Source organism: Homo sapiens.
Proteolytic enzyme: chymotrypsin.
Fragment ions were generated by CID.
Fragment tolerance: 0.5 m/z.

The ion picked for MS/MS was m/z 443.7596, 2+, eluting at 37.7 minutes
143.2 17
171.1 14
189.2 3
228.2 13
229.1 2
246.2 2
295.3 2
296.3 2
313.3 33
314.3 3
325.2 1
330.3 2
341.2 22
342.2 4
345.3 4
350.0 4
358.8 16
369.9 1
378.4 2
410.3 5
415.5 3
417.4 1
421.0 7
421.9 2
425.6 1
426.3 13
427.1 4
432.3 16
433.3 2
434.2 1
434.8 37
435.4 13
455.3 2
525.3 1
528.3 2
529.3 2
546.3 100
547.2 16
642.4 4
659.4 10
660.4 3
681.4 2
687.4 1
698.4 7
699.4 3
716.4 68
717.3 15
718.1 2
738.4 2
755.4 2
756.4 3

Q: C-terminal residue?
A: Leucine or isoleucine, symbol L/I.

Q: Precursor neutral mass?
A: Multiplying (m/z − 1.00728) by 2 gives a neutral mass of 885.505 Da.

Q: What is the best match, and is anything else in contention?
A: GLGINSRGL
Certainty: 0.99

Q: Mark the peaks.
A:
| m/z | ion |
|---|---|
| 546.3 | y5 |
| 716.4 | y7 |
| 434.8 | prec-H2O++ |
| 341.2 | b4 |
| 143.2 | a2 |
| 547.2 | y5 M+1 |
| 432.3 | y4 |
| 358.8 | y7++ |
| 717.3 | y7 M+1 |
| 171.1 | b2 |
| 228.2 | b3 |
| 659.4 | y6 |
| 642.4 | y6-NH3 |
| 345.3 | y3 |
| 189.2 | y2 |
| 660.4 | y6 M+1 |
| 755.4 | b8 |
| 681.4 | b7-NH3 |
| 330.3 | y6++ |
| 455.3 | b5 |
| 433.3 | y4 M+1 |